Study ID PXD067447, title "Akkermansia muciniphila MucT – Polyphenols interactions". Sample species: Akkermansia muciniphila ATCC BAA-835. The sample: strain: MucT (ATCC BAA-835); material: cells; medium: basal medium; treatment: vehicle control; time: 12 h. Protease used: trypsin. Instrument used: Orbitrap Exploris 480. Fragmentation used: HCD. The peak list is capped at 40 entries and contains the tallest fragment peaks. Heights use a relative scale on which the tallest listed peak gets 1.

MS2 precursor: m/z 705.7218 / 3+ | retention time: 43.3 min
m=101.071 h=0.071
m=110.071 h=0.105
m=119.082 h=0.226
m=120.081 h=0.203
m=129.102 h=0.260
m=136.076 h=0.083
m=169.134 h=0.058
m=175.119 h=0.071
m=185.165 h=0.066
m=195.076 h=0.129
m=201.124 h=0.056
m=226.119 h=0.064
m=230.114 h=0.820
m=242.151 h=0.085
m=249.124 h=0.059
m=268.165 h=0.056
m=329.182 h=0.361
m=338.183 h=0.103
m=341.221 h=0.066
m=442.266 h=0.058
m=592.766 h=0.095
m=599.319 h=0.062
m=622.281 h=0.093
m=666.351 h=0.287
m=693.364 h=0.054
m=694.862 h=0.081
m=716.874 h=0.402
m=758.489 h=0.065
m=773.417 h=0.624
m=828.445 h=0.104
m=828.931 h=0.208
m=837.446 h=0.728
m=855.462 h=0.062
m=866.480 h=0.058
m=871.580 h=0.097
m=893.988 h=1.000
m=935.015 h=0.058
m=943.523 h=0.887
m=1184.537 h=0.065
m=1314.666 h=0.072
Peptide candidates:
1. TQVLQITPIGLMEMTRQR | 90%
Mods: none
Chemical formula: C90H159N27O27S2
Calculated monoisotopic mass: 2114.1340 Da
Precursor error: +4.5 ppm
Explained intensity: 74%
Bond coverage: 7 of 17
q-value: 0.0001
Neutral mass: 2114.144 Da
Order taken from the database: T1-Q2, P8-Q17
Identified fragments:
| m/z | ion |
|---|---|
| 101.071 | imm Q |
| 175.119 | y1 |
| 230.114 | b2 |
| 242.151 | LQ internal |
| 268.165 | PIG internal |
| 329.182 | b3 |
| 341.221 | QVL internal |
| 442.266 | b4 |
| 666.351 | y11^2 |
| 716.874 | y12^2 |
| 773.417 | y13^2 |
| 828.445 | y14-18^2 |
| 828.931 | y14-17^2 |
| 837.446 | y14^2 |
| 893.988 | y15^2 |
| 935.015 | y16-17^2 |
| 943.523 | y16^2 |
| 1314.666 | y11-17 |